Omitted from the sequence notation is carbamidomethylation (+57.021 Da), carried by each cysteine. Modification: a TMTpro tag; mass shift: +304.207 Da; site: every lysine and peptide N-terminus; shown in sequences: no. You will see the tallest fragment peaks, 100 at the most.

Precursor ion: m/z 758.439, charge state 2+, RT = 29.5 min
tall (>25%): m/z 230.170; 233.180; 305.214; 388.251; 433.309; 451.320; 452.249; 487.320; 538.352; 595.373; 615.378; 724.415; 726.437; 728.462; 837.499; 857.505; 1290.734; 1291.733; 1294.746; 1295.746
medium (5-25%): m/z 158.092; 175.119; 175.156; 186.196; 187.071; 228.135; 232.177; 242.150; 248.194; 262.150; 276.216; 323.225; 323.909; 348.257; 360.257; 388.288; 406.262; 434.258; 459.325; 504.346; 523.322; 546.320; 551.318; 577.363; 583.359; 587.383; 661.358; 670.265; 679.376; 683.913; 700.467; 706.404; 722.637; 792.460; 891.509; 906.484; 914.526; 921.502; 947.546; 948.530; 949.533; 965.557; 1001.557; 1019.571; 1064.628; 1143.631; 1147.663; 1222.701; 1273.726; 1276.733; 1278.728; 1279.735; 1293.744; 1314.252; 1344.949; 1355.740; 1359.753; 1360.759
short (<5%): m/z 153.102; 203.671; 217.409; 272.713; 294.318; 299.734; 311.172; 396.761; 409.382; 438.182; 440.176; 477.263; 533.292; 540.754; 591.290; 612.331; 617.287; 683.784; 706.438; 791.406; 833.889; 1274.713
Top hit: M[Oxidation]VQLEGSK
How sure: 99%
Modified residues: oxidation on M1; Molecular formula: C53[13C]14H116N12[15N]4O20S; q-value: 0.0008; Observed mass: 1514.863 Da
Peaks accounted for:
- 305.214: tag ion
- 433.309: y1-H2O
- 451.320: y1
- 452.249: b1
- 487.320: b2-CH4SO
- 523.322: a2
- 538.352: y2
- 551.318: b2
- 577.363: y3-H2O
- 595.373: y3
- 615.378: b3-CH4SO
- 679.376: b3
- 706.404: y4-H2O
- 724.415: y4
- 726.437: precursor-CH4SO(2+)
- 728.462: b4-CH4SO
- 792.460: b4
- 837.499: y5
- 857.505: b5-CH4SO
- 914.526: b6-CH4SO
- 921.502: b5
- 947.546: y6-H2O
- 948.530: y6-NH3
- 949.533: y6-NH3 iso1
- 965.557: y6
- 1001.557: b7-CH4SO
- 1064.628: y7

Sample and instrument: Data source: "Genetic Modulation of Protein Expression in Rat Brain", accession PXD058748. The sample originates from Rattus norvegicus. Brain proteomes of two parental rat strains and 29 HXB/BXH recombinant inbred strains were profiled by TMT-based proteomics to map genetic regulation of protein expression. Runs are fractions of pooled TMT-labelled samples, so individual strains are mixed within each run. The sample: material: whole brain. Proteins were subjected to digestion with trypsin. Data were collected with HCD fragmentation on Orbitrap Fusion.